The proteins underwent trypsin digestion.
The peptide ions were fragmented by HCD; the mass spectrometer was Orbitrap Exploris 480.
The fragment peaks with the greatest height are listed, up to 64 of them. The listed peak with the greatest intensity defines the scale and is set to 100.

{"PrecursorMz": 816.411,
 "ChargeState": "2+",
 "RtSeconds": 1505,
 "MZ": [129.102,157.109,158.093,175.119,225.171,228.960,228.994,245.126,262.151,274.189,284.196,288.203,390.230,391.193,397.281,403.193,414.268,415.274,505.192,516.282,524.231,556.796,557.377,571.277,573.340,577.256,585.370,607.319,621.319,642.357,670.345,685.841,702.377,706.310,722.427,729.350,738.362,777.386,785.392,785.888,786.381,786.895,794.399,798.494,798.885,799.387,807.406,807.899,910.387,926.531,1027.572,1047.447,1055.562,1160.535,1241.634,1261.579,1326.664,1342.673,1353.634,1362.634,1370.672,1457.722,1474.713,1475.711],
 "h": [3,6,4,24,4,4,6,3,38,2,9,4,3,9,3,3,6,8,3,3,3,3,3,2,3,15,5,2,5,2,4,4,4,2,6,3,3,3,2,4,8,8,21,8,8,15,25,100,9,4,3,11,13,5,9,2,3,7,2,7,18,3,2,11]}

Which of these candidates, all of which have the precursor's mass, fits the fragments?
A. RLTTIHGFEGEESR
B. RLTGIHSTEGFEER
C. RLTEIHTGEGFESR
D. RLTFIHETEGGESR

Choice A (RLTTIHGFEGEESR). b and y ions with a match: 25 for A, 7 for B, 13 for C and 13 for D.

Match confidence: near certain, 99%
Identified fragments: 175.119 -> y1; 262.151 -> y2; 391.193 -> y3; 577.256 -> y5; 706.310 -> y6; 910.387 -> y8; 1047.447 -> y9; 524.231 -> y9^2; 1160.535 -> y10; 1261.579 -> y11; 1362.634 -> y12; 1475.711 -> y13; 738.362 -> y13^2; 585.370 -> b5; 722.427 -> b6; 390.230 -> b7^2; 926.531 -> b8; 1055.562 -> b9; 556.796 -> b10^2; 1241.634 -> b11; 621.319 -> b11^2; 1370.672 -> b12; 685.841 -> b12^2; 1457.722 -> b13; 729.350 -> b13^2; 157.109 -> y1-18; 158.093 -> y1-17; 245.126 -> y2-17; 1353.634 -> b12-17; 557.377 -> a5; 1027.572 -> a9; 1342.673 -> a12; 807.406 -> precursor-18^2; 807.899 -> precursor-17^2